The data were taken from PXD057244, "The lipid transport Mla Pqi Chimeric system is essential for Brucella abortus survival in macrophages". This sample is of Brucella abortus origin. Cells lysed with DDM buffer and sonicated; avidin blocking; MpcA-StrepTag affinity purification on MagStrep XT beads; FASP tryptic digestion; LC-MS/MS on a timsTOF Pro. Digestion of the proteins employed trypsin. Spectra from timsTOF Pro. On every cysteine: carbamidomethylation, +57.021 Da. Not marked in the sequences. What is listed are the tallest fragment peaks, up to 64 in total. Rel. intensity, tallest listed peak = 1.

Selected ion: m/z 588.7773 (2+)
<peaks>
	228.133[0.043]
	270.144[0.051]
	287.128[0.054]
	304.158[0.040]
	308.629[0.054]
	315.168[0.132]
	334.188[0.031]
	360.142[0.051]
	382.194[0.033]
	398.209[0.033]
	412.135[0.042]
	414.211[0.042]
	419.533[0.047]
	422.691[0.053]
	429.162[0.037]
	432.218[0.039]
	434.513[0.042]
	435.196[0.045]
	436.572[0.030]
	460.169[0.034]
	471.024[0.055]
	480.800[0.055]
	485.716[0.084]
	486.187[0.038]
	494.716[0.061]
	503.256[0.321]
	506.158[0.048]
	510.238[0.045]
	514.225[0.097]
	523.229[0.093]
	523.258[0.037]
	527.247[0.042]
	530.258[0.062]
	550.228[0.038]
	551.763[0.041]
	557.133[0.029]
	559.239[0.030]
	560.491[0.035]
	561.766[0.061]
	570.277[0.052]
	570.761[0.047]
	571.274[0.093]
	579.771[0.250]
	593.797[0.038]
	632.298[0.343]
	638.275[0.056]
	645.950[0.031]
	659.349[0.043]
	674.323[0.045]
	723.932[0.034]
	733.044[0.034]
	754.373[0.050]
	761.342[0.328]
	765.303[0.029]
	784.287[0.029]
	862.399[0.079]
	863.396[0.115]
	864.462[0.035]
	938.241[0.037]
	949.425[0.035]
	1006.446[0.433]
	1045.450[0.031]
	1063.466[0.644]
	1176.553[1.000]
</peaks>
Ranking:
  IGGSTEEAQER [99%]
Mods: none
Calculated monoisotopic mass: 1175.5418 Da
Mass error: -1.5 ppm
Matched intensity: 67%
Observed mass: 1175.540 Da
Residues the ladder does not order: E10-R11
Annotated peaks:
228.133 → b3
304.158 → y2
315.168 → b4
360.142 → int TEE
398.209 → b5-H2O
414.211 → y3-H2O
422.691 → y7-H2O^2
432.218 → y3
494.716 → y9-H2O^2
503.256 → y4
523.229 → y10-H2O^2
527.247 → b6-H2O
579.771 → precursor-H2O^2
632.298 → y5
761.342 → y6
862.399 → y7
949.425 → y8
1006.446 → y9
1045.450 → y10-H2O
1063.466 → y10
1176.553 → precursor